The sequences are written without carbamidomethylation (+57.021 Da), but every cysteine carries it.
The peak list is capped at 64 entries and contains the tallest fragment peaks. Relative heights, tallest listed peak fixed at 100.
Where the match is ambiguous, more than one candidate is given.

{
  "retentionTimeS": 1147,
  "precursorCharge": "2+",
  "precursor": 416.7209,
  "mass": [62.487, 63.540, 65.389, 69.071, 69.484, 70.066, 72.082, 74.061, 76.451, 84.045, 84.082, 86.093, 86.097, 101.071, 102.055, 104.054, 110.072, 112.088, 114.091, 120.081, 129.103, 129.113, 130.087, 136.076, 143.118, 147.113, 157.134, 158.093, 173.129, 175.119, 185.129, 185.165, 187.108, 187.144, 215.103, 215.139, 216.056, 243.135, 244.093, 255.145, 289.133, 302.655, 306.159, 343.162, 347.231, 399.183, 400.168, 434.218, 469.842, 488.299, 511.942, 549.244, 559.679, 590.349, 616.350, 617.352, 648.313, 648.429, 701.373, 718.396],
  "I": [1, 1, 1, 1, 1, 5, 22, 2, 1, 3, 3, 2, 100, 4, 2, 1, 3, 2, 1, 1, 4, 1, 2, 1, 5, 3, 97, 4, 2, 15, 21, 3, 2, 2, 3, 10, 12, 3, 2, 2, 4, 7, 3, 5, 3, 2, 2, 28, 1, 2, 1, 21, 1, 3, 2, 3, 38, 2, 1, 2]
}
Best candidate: AIVDQMR (99%)
Precursor error: -0.0 ppm
Matched intensity: 78%
Bond coverage: 5 of 6
Organism: Echinococcus multilocularis
Annotated peaks: 86.097 [Imm-L/I]; 157.134 [a2]; 648.313 [y5]; 434.218 [y3]; 72.082 [Imm-V]; 185.129 [b2]; 549.244 [y4]; 175.119 [y1]; 343.162 [internal-VDQ]; 158.093 [y1-NH3]; 289.133 [y2-NH3]; 101.071 [Imm-Q]; 84.045 [Imm-Q-NH3]; 306.159 [y2]; 215.103 [internal-VD]; 187.108 [internal-VD-CO]; 244.093 [internal-DQ]; 112.088 [Imm-R-NH3]; 104.054 [Imm-M]; 129.113 [Imm-R]

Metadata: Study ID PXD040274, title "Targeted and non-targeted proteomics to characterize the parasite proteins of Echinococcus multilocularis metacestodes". Source organism: Echinococcus multilocularis. Experimental condition: material: metacestode vesicle tissue; method: nanoLC C18, Q Exactive, data-dependent label-free. Digestion protease: trypsin. Fragmentation was done with HCD.